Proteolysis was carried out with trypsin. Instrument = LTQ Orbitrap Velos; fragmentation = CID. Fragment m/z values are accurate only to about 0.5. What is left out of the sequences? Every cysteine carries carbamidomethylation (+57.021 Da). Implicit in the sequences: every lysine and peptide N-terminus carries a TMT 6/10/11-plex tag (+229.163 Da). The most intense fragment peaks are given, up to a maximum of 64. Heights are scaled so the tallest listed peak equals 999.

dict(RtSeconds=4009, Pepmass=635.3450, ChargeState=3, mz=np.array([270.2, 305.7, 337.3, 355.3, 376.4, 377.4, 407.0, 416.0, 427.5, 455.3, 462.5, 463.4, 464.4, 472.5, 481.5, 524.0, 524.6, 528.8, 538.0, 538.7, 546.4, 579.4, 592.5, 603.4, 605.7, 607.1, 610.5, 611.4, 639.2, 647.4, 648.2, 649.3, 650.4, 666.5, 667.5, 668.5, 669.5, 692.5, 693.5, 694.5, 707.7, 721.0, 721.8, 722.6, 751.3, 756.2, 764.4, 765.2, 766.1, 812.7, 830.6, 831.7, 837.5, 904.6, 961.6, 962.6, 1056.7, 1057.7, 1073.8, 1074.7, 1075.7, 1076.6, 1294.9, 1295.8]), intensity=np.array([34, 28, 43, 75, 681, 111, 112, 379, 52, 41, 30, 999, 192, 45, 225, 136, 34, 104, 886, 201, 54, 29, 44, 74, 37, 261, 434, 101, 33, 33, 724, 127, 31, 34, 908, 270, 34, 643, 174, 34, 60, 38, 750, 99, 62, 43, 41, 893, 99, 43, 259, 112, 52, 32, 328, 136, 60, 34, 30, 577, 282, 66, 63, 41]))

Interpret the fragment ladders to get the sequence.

The 3+ precursor at m/z 635.3450 corresponds to a neutral mass of 1903.013 Da.

y ladder, starting at 19.018 for water plus a proton, read from the C-terminus:
y1 376.4: +357.4 = K(+229.16)
y2 463.4: +87.0 = S
y3 610.5: +147.1 = F
y4 667.5: +57.0 = G
y5 830.6: +163.1 = Y
From: last y ion; to: whole peptide (MH+); difference: 1073.4 = a gap of unknown composition

b ladder as read from the N-terminus, with a proton (1.007) as the base:
b? 579.4: +578.4 = a gap that fits W + Y, after taking off the terminal +229.16 (order open)
b? 692.5: +113.1 = L/I
b? 904.6: +212.1 = a gap that fits D + P, or L/I + V (order open)
b? 961.6: +57.0 = G
b? 1074.7: +113.1 = L/I

Partial sequence: <578.4>L<212.1>GLYGFSK. L stands for leucine or isoleucine, which have the same mass.

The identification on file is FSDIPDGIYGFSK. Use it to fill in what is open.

(tmt)-FSD weighs 578.290, for the gap of 578.4.
PD weighs 212.080, for the gap of 212.1.
Calculated mass 1903.013 Da; observed 1903.013 Da.

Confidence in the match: very high
Marked peaks: 376.4 [y1] | 463.4 [y2] | 610.5 [y3] | 667.5 [y4] | 830.6 [y5] | 416.0 [y5++] | 607.1 [y9++] | 721.0 [y11++] | 579.4 [b3] | 692.5 [b4] | 904.6 [b6] | 961.6 [b7] | 481.5 [b7++] | 1074.7 [b8] | 538.0 [b8++] | 648.2 [b10++] | 721.8 [b11++] | 765.2 [b12++] | 592.5 [y3-H2O] | 1056.7 [b8-H2O] | 528.8 [b8-H2O++] | 611.4 [y3 13C] | 668.5 [y4 13C] | 693.5 [b4 13C] | 831.7 [y5 13C] | 962.6 [b7 13C] | 1057.7 [b8-H2O 13C] | 1075.7 [b8 13C]